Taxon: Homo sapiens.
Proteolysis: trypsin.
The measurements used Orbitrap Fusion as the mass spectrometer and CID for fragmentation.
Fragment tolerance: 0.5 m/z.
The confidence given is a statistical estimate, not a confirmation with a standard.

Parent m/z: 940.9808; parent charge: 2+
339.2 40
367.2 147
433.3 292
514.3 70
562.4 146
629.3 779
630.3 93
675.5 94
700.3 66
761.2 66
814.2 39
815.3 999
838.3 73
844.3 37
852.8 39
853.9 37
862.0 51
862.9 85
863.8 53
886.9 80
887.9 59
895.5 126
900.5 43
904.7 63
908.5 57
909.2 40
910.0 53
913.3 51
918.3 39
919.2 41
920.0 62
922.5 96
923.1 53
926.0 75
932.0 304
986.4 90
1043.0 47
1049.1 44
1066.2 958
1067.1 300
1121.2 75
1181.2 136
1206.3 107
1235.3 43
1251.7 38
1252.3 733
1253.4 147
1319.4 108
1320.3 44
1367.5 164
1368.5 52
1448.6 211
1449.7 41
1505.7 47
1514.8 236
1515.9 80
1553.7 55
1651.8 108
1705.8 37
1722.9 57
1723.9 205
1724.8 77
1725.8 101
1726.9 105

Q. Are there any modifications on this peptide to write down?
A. Yes - a TMT 6/10/11-plex tag on the N-terminus and a TMT 6/10/11-plex tag on K13.

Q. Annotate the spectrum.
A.
339.2: a1
367.2: b1
433.3: y2
514.3: b2
562.4: y3
629.3: b3
630.3: b3 isotope
675.5: y4
700.3: b4
815.3: b5
838.3: y5
895.5: y6
932.0: prec-H2O++
986.4: b7
1066.2: y8
1067.1: y8 isotope
1206.3: b9
1252.3: y10
1253.4: y10 isotope
1319.4: b10
1320.3: b10 isotope
1367.5: y11
1368.5: y11 isotope
1448.6: b11
1449.7: b11 isotope
1505.7: b12
1514.8: y12
1515.9: y12 isotope

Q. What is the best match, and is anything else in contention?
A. (+229.16)-HFDADGNGYIEGK(+229.16) (0.99)

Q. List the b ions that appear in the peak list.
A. b1, b2, b3, b4, b5, b7, b9, b10, b11 and b12.